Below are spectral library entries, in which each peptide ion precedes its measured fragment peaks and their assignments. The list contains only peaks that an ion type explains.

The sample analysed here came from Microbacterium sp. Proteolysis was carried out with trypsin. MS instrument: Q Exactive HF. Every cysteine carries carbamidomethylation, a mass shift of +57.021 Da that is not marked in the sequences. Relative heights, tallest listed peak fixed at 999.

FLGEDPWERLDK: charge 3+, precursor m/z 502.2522
120.08/999 imm F
129.10/71 y(1)-H2O
130.09/68 y(1)-NH3
143.12/52 int LG-CO
147.11/97 y(1)
159.08/94 int GE-CO
159.09/72 imm W
171.11/28 int LG
187.07/120 int GE
233.16/365 a(2)
245.08/10 int ED
256.14/29 int PW-CO
261.16/56 b(2)
262.14/24 y(2)
284.14/27 int PW
302.10/58 int GED
415.18/19 int LGED
472.25/64 y(7)++
660.37/60 y(5)
797.39/47 int PWERLD
846.45/90 y(6)
925.50/19 y(7)-H2O
943.50/140 y(7)
1058.53/23 y(8)
Conf.: 99%

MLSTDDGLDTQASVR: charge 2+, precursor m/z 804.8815
175.12/268 y(1)
217.14/999 a(2)
245.13/313 b(2)
332.17/84 b(3)
432.26/135 y(4)
661.36/273 y(6)
776.39/296 y(7)
946.49/297 y(9)
1061.53/160 y(10)
1176.56/251 y(11)
1277.58/95 y(12)
1364.63/319 y(13)
Conf.: 99%

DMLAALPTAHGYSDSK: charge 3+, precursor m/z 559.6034
129.10/283 y(1)-H2O
130.09/46 y(1)-NH3
136.08/56 imm Y
143.08/41 int AA
147.11/120 y(1)
157.13/269 int LA-CO
171.11/32 int PT-CO
183.15/62 int LP-CO
185.13/330 int LA
199.11/52 int PT
211.14/43 int LP
216.14/42 y(2)-H2O
219.08/999 a(2)
229.06/33 b(2)-H2O
234.14/407 y(2)
247.07/619 b(2)
256.17/335 int LAA
360.16/146 b(3)
656.29/129 y(6)
793.35/139 y(7)
864.39/34 y(8)
965.43/56 y(9)
1044.48/33 y(10)-H2O
1062.49/534 y(10)
Conf.: 99%